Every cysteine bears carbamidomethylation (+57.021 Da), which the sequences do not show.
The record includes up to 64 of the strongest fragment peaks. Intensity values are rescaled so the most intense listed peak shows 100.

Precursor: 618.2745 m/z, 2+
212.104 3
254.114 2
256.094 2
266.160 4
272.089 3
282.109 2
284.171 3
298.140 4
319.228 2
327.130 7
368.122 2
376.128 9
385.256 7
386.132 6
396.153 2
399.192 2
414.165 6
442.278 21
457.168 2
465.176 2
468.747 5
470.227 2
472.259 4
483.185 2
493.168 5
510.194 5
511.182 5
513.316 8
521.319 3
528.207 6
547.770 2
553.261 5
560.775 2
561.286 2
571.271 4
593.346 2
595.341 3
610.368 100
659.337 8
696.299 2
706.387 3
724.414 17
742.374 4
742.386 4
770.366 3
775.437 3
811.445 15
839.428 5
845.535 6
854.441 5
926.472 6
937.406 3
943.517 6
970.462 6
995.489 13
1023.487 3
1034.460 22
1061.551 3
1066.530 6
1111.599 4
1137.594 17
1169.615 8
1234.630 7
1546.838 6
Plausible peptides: {"AAS(+79.97)DSNPAGPLR": 0.99}
Modifications: phosphorylation on S3 | Precursor error: +0.1 ppm | Backbone bonds with an ion: 7 of 11 | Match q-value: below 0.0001 | Order not fixed by the main ion series: A1-S3, P10-R12
Matched peaks:
y(6)	610.37
y(4)	442.28
y(7)	724.41
y(8)	811.45
y(10)-H3PO4	995.49
y(5)	513.32
b(4)-H3PO4	327.13
y(3)	385.26
y(11)-H3PO4	1066.53
b(6)-H3PO4	528.21
y(9)	926.47
b(5)-H3PO4	414.17
b(3)-H3PO4	212.10
b(8)-H3PO4	696.30
y(6)-NH3	593.35

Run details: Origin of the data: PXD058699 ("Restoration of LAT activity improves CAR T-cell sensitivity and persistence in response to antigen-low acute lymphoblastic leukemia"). Sample organism: Homo sapiens. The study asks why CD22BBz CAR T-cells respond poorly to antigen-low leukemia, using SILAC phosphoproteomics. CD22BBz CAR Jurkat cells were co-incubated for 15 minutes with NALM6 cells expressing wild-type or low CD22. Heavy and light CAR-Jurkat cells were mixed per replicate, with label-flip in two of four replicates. Enzyme: trypsin. Analysis was carried out on Q Exactive HF-X. Charge deconvolution was applied to those fragments whose charge was readable.